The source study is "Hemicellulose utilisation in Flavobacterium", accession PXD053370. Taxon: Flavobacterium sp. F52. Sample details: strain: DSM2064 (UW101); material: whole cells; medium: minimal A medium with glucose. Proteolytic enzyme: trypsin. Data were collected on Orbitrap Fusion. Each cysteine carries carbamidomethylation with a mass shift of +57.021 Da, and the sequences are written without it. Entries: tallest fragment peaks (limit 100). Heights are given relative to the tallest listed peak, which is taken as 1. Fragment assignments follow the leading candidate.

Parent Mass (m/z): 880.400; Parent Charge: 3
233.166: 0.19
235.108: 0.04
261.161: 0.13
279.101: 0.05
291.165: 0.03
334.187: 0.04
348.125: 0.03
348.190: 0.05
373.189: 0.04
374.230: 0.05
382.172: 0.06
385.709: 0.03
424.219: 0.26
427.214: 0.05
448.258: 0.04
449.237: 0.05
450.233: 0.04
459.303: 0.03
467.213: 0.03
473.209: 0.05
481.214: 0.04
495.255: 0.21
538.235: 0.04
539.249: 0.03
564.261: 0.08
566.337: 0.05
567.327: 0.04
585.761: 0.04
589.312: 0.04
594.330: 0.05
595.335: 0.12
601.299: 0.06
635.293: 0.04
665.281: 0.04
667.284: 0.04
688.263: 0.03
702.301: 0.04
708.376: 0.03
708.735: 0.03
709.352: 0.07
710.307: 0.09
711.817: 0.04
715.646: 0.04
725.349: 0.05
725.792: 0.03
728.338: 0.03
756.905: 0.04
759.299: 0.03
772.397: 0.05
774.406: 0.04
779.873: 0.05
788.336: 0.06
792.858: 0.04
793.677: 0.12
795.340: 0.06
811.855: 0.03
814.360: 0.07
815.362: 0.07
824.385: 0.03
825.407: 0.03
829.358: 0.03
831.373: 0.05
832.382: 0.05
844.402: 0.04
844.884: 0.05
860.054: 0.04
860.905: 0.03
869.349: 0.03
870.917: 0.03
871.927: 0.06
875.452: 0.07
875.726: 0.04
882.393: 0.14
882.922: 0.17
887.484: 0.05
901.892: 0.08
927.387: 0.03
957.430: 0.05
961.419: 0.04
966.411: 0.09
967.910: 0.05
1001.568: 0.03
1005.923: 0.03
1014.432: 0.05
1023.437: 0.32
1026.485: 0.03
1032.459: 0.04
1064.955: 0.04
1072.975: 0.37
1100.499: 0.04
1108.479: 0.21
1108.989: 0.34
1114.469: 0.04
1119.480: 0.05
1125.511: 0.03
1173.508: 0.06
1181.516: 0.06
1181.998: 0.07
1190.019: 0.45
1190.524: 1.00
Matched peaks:
- 233.166: a2
- 261.161: b2
- 291.165: y3
- 348.190: int(IYA)
- 424.219: b3
- 449.237: y5
- 481.214: y9++
- 495.255: b4
- 564.261: y6
- 594.330: b5
- 708.376: b6
- 710.307: y7-NH3
- 793.677: y23+++
- 814.360: y8
- 815.362: y8 M+1
- 831.373: b16-NH3++
- 901.892: y18++
- 961.419: y9
- 966.411: y19++
- 1014.432: y20-H2O++
- 1023.437: y20++
- 1032.459: y10
- 1072.975: y21++
- 1108.479: y22++
- 1108.989: y22++ M+1
- 1119.480: y11
- 1181.516: y23-NH3++
- 1190.019: y23++
- 1190.524: y23++ M+1
Candidates, best first:
1. FIYAVNEN[Deamidated]GSHSTVSAFSYDSASGK [favoured]
Precursor neutral mass: 2638.178 Da